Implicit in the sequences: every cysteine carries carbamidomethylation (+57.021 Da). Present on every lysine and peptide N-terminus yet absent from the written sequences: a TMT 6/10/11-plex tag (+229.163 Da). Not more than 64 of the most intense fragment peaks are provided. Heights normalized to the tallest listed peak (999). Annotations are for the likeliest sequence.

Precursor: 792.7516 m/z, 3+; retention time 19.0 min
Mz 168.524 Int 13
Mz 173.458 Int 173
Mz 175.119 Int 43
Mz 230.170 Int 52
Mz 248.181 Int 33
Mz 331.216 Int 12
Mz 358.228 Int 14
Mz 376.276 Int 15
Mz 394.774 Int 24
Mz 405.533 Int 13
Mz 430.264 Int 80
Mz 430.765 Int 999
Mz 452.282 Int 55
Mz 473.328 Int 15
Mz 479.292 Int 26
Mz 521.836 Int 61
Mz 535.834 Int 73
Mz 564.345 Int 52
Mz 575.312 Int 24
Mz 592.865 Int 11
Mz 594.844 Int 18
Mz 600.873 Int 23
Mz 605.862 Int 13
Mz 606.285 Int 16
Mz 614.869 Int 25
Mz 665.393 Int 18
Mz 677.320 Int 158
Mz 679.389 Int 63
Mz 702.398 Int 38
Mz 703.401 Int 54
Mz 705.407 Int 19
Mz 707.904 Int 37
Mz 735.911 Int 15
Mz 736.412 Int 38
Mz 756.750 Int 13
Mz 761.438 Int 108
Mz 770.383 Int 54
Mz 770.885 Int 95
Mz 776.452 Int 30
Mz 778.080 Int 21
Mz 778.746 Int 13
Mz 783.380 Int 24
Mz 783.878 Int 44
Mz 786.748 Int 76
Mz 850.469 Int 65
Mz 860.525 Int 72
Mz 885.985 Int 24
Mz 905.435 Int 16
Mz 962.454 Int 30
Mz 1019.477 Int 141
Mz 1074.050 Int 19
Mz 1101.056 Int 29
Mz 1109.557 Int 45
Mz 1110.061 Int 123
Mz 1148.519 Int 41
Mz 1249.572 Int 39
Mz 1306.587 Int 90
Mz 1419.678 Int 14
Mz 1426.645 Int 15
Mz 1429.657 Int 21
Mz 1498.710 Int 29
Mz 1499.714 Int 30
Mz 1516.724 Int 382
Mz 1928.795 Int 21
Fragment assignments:
ion	m/z
y1	175.12
y5	606.29
y6	677.32
y8	905.44
y9	962.45
y10	1019.48
y11	1148.52
y12	1249.57
y13	1306.59
y14	1419.68
y15	1516.72
b1	331.22
b4	860.53
b4^2	430.77
b5^2	479.29
b6^2	535.83
b7^2	564.35
b8^2	614.87
b9^2	679.39
b10^2	707.90
b11^2	736.41
b13^2	850.47
b14^2	885.99
y15-H2O	1498.71
b8-H2O^2	605.86
p-H2O^3	786.75
intact tag	230.17
y15-H2O 13C	1499.71
Candidate: TKGDPLGTEGGLDASNTER
Confidence: 99%
Competing matches: none
Chemical formula: C93[13C]8H168N26[15N]2O37
Calculated mass: 2375.2334 Da
Source protein: Receptor-type tyrosine-protein phosphatase eta (PTPRJ, Q12913)
Residues: 280-298
Species: Homo sapiens
Measured neutral mass: 2375.233 Da

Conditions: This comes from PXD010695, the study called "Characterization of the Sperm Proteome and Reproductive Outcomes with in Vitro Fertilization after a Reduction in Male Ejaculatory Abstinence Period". Sampled organism(s): Homo sapiens. Sample conditions: material: sperm from semen; clinical group: normal. The proteins were cleaved with trypsin. Data were collected with HCD fragmentation on Orbitrap Fusion.